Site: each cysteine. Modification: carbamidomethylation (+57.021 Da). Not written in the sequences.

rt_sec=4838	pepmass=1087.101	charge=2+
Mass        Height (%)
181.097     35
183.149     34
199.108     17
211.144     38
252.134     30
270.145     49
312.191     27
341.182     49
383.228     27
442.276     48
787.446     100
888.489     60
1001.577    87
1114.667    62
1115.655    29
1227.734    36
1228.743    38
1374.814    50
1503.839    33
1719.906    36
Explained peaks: y7 = 787.446, y9 = 1001.577, y10 = 1114.667, y8 = 888.489, y12 = 1374.814, internal-PTAA = 341.182, internal-PTA = 270.145, y4 = 442.276, b2 = 211.144, y11 isotope = 1228.743, y11 = 1227.734, internal-PT-H2O = 181.097, a2 = 183.149, internal-PTA-H2O = 252.134, b4 = 383.228, b3 = 312.191, internal-PT = 199.108
Interpretation: LPTAASEEFLILTPFTPLGR (0.99)
PTMs: none
Calculated monoisotopic mass: 2172.1831 Da
Share of listed intensity explained: 89%
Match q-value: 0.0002
From protein: UPF0182 protein Synpcc7942_1783 (Synpcc7942_1783, Q31MA6)
Protein positions: 791-810

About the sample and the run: The sample analysed here came from Synechococcus elongatus PCC 7942 = FACHB-805. The sample: strain: PCC 7942; material: isolated thylakoid membranes; genotype: wild type; medium: BG11; treatment: growth light (40 µmol photons m-2 s-1); time: 14 days. The peptides result from digestion with trypsin. The experiment used Q Exactive as its mass spectrometer.